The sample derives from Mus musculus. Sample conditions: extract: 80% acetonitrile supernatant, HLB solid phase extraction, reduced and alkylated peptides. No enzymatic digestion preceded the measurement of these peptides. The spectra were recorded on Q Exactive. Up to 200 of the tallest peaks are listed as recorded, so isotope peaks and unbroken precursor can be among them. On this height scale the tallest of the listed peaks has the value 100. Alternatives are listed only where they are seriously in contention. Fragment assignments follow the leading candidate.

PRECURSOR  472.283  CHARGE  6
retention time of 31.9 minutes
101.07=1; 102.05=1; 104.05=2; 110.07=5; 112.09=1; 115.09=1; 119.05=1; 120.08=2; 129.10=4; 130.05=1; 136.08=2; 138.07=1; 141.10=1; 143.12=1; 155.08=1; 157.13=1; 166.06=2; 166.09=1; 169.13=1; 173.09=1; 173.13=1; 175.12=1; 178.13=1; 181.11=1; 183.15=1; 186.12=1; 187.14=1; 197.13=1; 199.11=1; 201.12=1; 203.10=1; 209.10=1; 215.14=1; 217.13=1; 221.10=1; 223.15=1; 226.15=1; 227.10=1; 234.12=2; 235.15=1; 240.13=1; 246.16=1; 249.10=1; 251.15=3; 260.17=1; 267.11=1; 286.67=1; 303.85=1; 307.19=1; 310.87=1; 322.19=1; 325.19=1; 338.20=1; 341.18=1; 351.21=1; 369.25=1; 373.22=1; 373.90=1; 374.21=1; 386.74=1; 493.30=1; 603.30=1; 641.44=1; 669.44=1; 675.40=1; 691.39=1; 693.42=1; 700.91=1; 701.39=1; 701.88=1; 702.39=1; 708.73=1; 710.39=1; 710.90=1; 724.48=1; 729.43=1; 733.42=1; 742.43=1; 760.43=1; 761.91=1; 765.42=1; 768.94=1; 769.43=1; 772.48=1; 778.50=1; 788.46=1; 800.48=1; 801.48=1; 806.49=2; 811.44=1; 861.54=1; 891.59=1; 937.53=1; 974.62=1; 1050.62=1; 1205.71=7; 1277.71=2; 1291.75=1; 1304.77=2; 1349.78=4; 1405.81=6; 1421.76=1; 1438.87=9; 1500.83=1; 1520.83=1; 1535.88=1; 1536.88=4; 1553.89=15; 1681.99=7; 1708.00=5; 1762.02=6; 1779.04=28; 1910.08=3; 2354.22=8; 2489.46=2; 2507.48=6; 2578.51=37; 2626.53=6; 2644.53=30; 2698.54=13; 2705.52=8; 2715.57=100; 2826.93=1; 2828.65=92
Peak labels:
mz,ion
246.16,y2 +RA
351.21,y6²⁺
1438.87,y12
1553.89,y13 +D
1681.99,y14 +K
1779.04,y15 +P
1910.08,y16 +M
2507.48,y21
2578.51,y22 +A
2715.57,y23 +H
251.15,b2 +IH
322.19,b3 +A
1050.62,b9
1535.88,y13-H2O
1762.02,y15-NH3
2489.46,y21-H2O
2698.54,y23-NH3
1349.78,y23-NH3²⁺
223.15,a2
2828.65,p
173.13,internal VT-CO
181.11,internal HA-CO
187.14,internal TI-CO
197.13,internal TI-H2O
201.12,internal VT
209.10,internal HA
215.14,internal TI
226.15,internal PK
341.18,internal PKD
493.30,internal HAKR
101.07,Q immonium
102.05,E immonium
104.05,M immonium
110.07,H immonium
112.09,R-NH3 immonium
Assignment: IHAKRVTIMPKDIQLARRIRGERA
Match probability: 90%
Modified residues: none
Theoretical neutral mass: 2827.6555 Da
Intensity explained: 75%
Stretches of unproven order: K4-I8, I13-R18, I19-E22, R23-A24